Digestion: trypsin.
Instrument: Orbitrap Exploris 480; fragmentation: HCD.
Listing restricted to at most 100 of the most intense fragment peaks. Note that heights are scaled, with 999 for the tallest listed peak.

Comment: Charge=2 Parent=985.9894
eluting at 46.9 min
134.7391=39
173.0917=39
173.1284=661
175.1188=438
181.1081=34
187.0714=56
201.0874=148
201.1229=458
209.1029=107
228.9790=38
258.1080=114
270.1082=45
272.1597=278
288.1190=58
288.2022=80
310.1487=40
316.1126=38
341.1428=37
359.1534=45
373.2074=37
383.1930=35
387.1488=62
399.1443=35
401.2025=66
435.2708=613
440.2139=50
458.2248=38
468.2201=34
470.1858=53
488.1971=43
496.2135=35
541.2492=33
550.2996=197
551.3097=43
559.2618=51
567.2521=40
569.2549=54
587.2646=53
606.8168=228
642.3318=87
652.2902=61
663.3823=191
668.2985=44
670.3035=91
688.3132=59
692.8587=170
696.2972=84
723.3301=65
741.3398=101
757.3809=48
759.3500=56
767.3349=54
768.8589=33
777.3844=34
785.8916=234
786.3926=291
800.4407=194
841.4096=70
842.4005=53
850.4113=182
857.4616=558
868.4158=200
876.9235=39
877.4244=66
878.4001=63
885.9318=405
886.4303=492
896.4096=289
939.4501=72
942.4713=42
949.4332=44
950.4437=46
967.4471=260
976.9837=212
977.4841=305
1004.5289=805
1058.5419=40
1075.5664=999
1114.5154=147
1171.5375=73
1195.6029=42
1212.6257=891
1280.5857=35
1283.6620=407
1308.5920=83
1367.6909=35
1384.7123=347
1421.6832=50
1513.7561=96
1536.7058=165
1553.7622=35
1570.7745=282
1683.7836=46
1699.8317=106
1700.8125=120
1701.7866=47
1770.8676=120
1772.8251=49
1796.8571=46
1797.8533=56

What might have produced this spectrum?
SIAEGETAHAFGHLDFIR (0.99)

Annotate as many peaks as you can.
y1: 175.12
y2: 288.20
y3: 435.27
y4: 550.30
y5: 663.38
y6: 800.44
y7: 857.46
y8: 1004.53
y9: 1075.57
y10: 1212.63
y10^2+: 606.82
y11: 1283.66
y11^2+: 642.33
y12: 1384.71
y12^2+: 692.86
y13: 1513.76
y13^2+: 757.38
y14: 1570.77
y14^2+: 785.89
y15: 1699.83
y15^2+: 850.41
y16: 1770.87
y16^2+: 885.93
y17^2+: 942.47
b2: 201.12
b3: 272.16
b4: 401.20
b5: 458.22
b6: 587.26
b7: 688.31
b8: 759.35
b9: 896.41
b10: 967.45
b11: 1114.52
b12: 1171.54
b13: 1308.59
b14: 1421.68
b15: 1536.71
b15^2+: 768.86
b16: 1683.78
b17: 1796.86
y9-NH3: 1058.54
y10-NH3: 1195.60
y12-NH3: 1367.69
y14-NH3^2+: 777.38
y15-H2O^2+: 841.41
y16-H2O^2+: 876.92
y16-NH3^2+: 877.42
b4-H2O: 383.19
b5-H2O: 440.21
b6-H2O: 569.25
b7-H2O: 670.30
b8-H2O: 741.34
b9-H2O: 878.40
b10-H2O: 949.43
a2: 173.13
a4: 373.21
a9: 868.42
a10: 939.45
prec-H2O^2+: 976.98
prec-NH3^2+: 977.48
internal-TA: 173.09
internal-AH-CO: 181.11
internal-EG: 187.07
internal-AE: 201.09
internal-AH: 209.10
internal-AEG: 258.11
internal-GET-H2O: 270.11
internal-GET: 288.12
internal-TAH: 310.15
internal-EGE: 316.11
internal-GETA: 359.15
internal-AEGE: 387.15
y14^2+ isotope: 786.39
y16^2+ isotope: 886.43
b10-H2O isotope: 950.44
b17 isotope: 1797.85

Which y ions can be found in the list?
y1, y2, y3, y4, y5, y6, y7, y8, y9, y10, y11, y12, y13, y14, y15, y16 and y17.

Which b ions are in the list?
b2, b3, b4, b5, b6, b7, b8, b9, b10, b11, b12, b13, b14, b15, b16 and b17.

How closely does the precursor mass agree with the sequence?
The calculated value is m/z 985.9896, and the resulting error is -0.2 ppm.

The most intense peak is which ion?
The peak at m/z 1075.5664 belongs to y9, i.e. the last 9 residues (AFGHLDFIR), charge 1+.